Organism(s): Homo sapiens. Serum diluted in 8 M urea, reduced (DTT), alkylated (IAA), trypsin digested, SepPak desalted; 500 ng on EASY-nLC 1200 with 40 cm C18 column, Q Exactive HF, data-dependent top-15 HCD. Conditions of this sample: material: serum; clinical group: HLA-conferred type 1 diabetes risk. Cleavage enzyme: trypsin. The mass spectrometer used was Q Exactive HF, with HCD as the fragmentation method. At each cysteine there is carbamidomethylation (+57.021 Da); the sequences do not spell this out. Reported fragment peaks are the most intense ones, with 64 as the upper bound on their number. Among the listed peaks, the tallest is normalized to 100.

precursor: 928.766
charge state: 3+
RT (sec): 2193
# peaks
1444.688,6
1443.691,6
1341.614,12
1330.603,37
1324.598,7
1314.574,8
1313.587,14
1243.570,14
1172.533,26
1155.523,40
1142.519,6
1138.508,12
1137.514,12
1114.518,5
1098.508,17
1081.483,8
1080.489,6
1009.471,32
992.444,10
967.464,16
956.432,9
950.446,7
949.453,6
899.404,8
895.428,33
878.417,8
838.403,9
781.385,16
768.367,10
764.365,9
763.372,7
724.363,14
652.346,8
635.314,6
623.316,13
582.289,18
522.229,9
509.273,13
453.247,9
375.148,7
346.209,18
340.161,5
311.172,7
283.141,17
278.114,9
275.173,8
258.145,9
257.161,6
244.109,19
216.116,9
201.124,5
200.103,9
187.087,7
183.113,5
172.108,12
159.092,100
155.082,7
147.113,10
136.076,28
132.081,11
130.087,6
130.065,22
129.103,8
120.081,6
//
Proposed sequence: QAPGQGLEWMGWISAYNGNTNYAQK, 99%
Theoretical neutral mass: 2783.2762 Da
Share of listed intensity explained: 86%
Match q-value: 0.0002
Organism: Homo sapiens
Measured neutral mass: 2783.276 Da
Ions assigned: 147.113 y1; 275.173 y2; 346.209 y3; 509.273 y4; 623.316 y5; 724.363 y6; 838.403 y7; 895.428 y8; 1009.471 y9; 1172.533 y10; 1243.570 y11; 1330.603 y12; 1443.691 y13; 200.103 b2; 652.346 b7; 781.385 b8; 967.464 b9; 1098.508 b10; 1155.523 b11; 1341.614 b12; 129.103 y1-H2O; 130.087 y1-NH3; 257.161 y2-H2O; 258.145 y2-NH3; 992.444 y9-NH3; 1313.587 y12-NH3; 1114.518 y19-H2O++; 522.229 b6-NH3; 635.314 b7-NH3; 763.372 b8-H2O; 764.365 b8-NH3; 949.453 b9-H2O; 950.446 b9-NH3; 1080.489 b10-H2O; 1081.483 b10-NH3; 1137.514 b11-H2O; 1138.508 b11-NH3; 172.108 a2; 155.082 PG internal; 183.113 IS-H2O internal; 201.124 IS internal; 244.109 GW internal; 278.114 YN internal; 283.141 PGQ internal; 340.161 PGQG internal; 375.148 WMG internal; 453.247 PGQGL internal; 582.289 PGQGLE internal; 136.076 Imm-Y; 159.092 Imm-W; 1444.688 y13 isotope